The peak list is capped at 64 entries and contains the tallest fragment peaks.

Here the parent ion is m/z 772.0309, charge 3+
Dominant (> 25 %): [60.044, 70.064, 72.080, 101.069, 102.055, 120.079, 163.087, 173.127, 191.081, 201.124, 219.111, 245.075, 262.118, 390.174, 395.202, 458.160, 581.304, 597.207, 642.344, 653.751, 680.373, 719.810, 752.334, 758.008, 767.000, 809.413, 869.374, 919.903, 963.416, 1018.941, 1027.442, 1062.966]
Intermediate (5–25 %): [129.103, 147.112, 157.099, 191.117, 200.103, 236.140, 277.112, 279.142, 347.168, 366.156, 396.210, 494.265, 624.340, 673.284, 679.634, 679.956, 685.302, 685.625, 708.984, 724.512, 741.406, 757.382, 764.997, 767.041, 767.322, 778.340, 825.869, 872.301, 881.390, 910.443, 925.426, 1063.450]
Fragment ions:
| m/z | ion |
|---|---|
| 60.044 | a(1) |
| 72.080 | Imm-V |
| 102.055 | Imm-E |
| 120.079 | Imm-F |
| 173.127 | a(2) |
| 201.124 | b(2) |
| 395.202 | y(3) |
| 396.210 | y(7)-18^2+ |
| 494.265 | y(4) |
| 581.304 | y(5) |
| 624.340 | b(7)-18 |
| 642.344 | b(7) |
| 680.373 | y(6) |
| 741.406 | b(8) |
| 778.340 | y(13)-18^2+ |
| 809.413 | y(7) |
Peptide call: SLLDAAAVEFEDEDEVSVYGR
Reliability: strong
Modifications: none
Elemental formula: C100H152N24O39
Theoretical neutral mass: 2313.0649 Da
Cleavages seen: 8 of 20
Source protein: A-type ATP synthase subunit E (atpE, I3R1C8)
Position in protein: 107-127
Species: Haloferax mediterranei
Precursor neutral mass: 2313.071 Da

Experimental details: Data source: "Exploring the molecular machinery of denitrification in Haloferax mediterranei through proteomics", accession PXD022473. Taxonomy: Haloferax mediterranei ATCC 33500. Sample conditions: strain: R-4 (ATCC 33500); material: membrane fraction (detergent micelles); genotype: wild type; treatment: anaerobic with 50 mM nitrate (denitrifying); time: 6 days anaerobic incubation; medium: 20% salt water with 0.5% yeast extract; extract: Triton X-100 solubilised membrane proteins; method: reversed-phase peptide LC, positive ESI QTOF, Auto MS/MS. Cleaved with trypsin. Fragment ions were generated by CID.